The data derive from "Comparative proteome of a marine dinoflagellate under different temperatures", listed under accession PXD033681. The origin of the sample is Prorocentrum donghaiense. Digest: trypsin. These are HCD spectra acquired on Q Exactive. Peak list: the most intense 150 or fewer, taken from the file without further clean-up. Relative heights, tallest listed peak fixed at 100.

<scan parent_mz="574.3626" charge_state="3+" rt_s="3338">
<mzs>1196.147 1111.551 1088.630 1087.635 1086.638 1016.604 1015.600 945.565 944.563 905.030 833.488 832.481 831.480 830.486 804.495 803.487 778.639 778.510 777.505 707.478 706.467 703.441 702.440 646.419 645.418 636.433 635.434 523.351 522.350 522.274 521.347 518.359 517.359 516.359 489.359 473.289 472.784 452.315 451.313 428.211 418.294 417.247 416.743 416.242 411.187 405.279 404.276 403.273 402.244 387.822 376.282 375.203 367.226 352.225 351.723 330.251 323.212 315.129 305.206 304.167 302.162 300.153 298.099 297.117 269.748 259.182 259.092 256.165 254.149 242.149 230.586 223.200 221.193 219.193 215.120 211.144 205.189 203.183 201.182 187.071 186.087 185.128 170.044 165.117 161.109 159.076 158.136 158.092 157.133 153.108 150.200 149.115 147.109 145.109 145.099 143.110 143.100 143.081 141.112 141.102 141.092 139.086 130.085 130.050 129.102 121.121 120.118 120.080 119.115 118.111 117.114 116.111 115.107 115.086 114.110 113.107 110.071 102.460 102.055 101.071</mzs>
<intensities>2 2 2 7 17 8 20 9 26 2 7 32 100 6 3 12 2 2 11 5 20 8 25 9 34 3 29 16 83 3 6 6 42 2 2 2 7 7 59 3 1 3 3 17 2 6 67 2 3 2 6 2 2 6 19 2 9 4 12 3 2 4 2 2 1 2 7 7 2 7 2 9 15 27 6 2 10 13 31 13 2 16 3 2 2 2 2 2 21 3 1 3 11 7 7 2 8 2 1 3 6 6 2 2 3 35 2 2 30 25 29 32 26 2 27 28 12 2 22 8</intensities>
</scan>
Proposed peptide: [iTRAQ8plex]-VLQGELAALAK[iTRAQ8plex]
Confidence in the match: high
Also possible: none
PTMs: an iTRAQ 8-plex tag on the N-terminus and an iTRAQ 8-plex tag on K11
Formula: C64[13C]14H137N19[15N]2O21
Bond coverage: 10 of 10
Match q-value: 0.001
Residues whose order the peaks leave open: none
Peak assignments:
| m/z | ion |
|---|---|
| 831.48 | b5 |
| 522.35 | y2 |
| 404.28 | b1 |
| 451.31 | y1 |
| 517.36 | b2 |
| 121.12 | reporter |
| 645.42 | b3 |
| 832.48 | b5 iso1 |
| 116.11 | reporter |
| 119.12 | reporter |
| 117.11 | reporter |
| 635.43 | y3 |
| 113.11 | reporter |
| 114.11 | reporter |
| 115.11 | reporter |
| 944.56 | b6 |
| 118.11 | reporter |
| 702.44 | b4 |
| 102.06 | imm(E) |
| 157.13 | int(LA-CO) |
| 706.47 | y4 |
| 1015.60 | b7 |
| 1086.64 | b8 |
| 523.35 | y2 iso1 |
| 185.13 | int(LA) |
| 187.07 | int(GE) |
| 803.49 | a5 |
| 777.51 | y5 |
| 945.57 | b6 iso1 |
| 646.42 | b3 iso1 |
| 101.07 | imm(Q) |
| 703.44 | b4 iso1 |
| 1016.60 | b7 iso1 |
| 452.32 | y1 iso1 |
| 256.17 | int(LAA) |
| 833.49 | b5 iso2 |
| 242.15 | int(LQ) |
| 1087.64 | b8 iso1 |
| 405.28 | b1 iso1 |
| 376.28 | a1 |
| 518.36 | b2 iso1 |
| 315.13 | int(QGE) |
| 300.15 | int(GEL) |
| 428.21 | int(LQGE) |
| 804.50 | a5 iso1 |
| 402.24 | y9+++ |
| 636.43 | y3 iso1 |
| 1088.63 | b8 iso2 |
| 297.12 | int(QGE-H2O) |
| 778.51 | y5 iso1 |
| 143.08 | int(AA) |
| 159.08 | int(GE-CO) |
| 158.14 | int(LA-CO) iso1 |
| 115.09 | int(AA-CO) |
| 186.09 | int(QG) |
| 120.12 | reporter |
| 158.09 | int(QG-CO) |